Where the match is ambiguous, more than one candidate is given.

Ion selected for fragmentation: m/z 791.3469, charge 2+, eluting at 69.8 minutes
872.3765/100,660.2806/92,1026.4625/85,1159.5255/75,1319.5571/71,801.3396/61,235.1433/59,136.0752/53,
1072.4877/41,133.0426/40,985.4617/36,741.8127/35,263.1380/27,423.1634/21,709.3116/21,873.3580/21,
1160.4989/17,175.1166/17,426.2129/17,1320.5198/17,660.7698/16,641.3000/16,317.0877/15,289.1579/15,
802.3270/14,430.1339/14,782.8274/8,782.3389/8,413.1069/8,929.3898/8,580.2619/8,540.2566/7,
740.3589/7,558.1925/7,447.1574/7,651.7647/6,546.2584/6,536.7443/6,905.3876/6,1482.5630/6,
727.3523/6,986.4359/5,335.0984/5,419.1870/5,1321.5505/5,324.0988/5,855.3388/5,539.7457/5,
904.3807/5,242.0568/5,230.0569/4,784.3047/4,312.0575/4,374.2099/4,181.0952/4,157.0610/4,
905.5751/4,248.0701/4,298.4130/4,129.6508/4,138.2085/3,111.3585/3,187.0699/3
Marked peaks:
y(1) +R 175.1166
y(2) +N 289.1579
y(3) +H 426.2129
y(4) +N 540.2566
y(5) +T 641.3000
y(6) +C[Carbamidomethyl] 801.3396
y(7) +A 872.3765
y(8) +L 985.4617
y(9) +S 1072.4877
y(9)(2+) 536.7443
y(10) +S 1159.5255
y(10)(2+) 580.2619
y(11) +C[Carbamidomethyl] 1319.5571
y(11)(2+) 660.2806
y(12)(2+) +Y 741.8127
b(2) +VY 263.1380
b(3) +C[Carbamidomethyl] 423.1634
y(6)-17 784.3047
y(7)-17 855.3388
y(11)-17(2+) 651.7647
a(2) 235.1433
precursor-18(2+) 782.3389
precursor-17(2+) 782.8274
internal C[Carbamidomethyl]S-18 230.0569
internal C[Carbamidomethyl]S 248.0701
internal C[Carbamidomethyl]SS-18 317.0877
internal YC[Carbamidomethyl] 324.0988
internal C[Carbamidomethyl]SS 335.0984
immonium C(cam) 133.0426
immonium Y 136.0752
Match: VYC[Carbamidomethyl]SSLAC[Carbamidomethyl]TNHNR (confidence 0.99)
Modifications: carbamidomethylation on C3 and carbamidomethylation on C8; Calculated mass: 1580.6824 Da; Intensity explained: 72%; Backbone bonds with an ion: 12 of 12; Precursor neutral mass: 1580.679 Da; Stretches of unproven order: none

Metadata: The sample was obtained from Homo sapiens. Sample details: fraction: 03. Ions fragmented via HCD.